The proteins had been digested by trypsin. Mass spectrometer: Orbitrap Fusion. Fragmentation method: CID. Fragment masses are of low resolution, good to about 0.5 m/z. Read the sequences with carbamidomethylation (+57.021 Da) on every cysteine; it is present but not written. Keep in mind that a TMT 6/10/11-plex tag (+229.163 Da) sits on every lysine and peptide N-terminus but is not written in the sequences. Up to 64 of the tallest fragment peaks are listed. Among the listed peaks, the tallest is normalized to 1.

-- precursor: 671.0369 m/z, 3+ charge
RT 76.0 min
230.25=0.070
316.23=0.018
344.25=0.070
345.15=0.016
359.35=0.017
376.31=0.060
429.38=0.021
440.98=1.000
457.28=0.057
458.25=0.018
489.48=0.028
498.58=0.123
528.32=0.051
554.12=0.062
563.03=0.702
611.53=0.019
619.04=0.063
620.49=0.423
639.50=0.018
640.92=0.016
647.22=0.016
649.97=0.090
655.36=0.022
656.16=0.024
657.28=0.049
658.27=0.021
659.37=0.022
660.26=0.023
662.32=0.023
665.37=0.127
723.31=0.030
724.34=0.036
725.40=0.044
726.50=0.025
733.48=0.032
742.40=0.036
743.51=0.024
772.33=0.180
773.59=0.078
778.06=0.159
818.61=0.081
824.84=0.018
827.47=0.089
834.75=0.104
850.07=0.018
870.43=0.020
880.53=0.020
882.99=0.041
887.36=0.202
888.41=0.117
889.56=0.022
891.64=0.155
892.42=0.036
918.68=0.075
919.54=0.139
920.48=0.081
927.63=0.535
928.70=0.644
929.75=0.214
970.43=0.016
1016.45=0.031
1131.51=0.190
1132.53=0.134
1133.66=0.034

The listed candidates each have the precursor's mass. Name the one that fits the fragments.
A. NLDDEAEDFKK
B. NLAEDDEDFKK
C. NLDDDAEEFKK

Answer: B
Matched b and y ions: 14 for A, 19 for B and 10 for C.

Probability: 0.99
Identified fragments: y1 (376.31); y2 (733.48); y3++ (440.98); y4++ (498.58); y5++ (563.03); y6++ (620.49); y8++ (742.40); y9++ (778.06); y10++ (834.75); b1 (344.25); b2 (457.28); b3 (528.32); b4 (657.28); b5 (772.33); b6 (887.36); b7 (1016.45); b8 (1131.51); b10++ (818.61); a2 (429.38); parent-H2O+++ (665.37); b2 M+1 (458.25); b4 M+1 (658.27); b6 M+1 (888.41); b8 M+1 (1132.53)